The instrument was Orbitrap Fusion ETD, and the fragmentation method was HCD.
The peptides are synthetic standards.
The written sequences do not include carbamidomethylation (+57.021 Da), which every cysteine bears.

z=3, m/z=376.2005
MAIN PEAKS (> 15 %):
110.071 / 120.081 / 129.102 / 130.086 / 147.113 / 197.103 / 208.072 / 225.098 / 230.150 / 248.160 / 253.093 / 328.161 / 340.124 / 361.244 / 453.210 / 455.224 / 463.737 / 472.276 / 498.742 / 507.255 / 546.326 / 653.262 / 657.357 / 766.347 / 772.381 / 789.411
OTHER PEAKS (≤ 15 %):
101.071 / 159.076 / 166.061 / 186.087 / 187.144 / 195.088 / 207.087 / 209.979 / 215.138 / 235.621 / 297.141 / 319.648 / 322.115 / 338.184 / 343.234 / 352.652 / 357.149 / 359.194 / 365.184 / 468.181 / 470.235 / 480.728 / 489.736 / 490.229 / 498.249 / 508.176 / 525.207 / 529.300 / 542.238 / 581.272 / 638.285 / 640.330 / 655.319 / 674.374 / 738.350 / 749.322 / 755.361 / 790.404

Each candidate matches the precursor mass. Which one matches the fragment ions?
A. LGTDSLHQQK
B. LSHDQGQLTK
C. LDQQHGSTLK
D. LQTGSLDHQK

The answer is B.

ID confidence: firm, 99%
Fragment matches: {"225.098": "int. SH", "248.160": "y2", "147.113": "y1", "507.255": "y9²⁺", "110.071": "Imm-H", "129.102": "y1-H2O", "789.411": "y7", "361.244": "y3", "130.086": "y1-NH3", "463.737": "y8²⁺", "498.742": "y9-NH3²⁺", "340.124": "int. SHD", "546.326": "y5", "657.357": "y6-NH3", "766.347": "b7", "197.103": "int. SH-CO", "453.210": "b4", "772.381": "y7-NH3", "230.150": "y2-H2O", "472.276": "y4-NH3", "253.093": "int. HD", "455.224": "y8-NH3²⁺", "638.285": "b6", "319.648": "b6²⁺", "101.071": "Imm-Q", "674.374": "y6", "468.181": "int. SHDQ", "790.404": "y7 isotope", "322.115": "int. SHD-H2O", "498.249": "y9-H2O²⁺", "186.087": "int. QG", "529.300": "y5-NH3", "215.138": "int. LT", "207.087": "int. SH-H2O", "749.322": "b7-NH3", "187.144": "int. LT-CO", "338.184": "b3", "581.272": "b5", "343.234": "y3-H2O", "738.350": "a7"}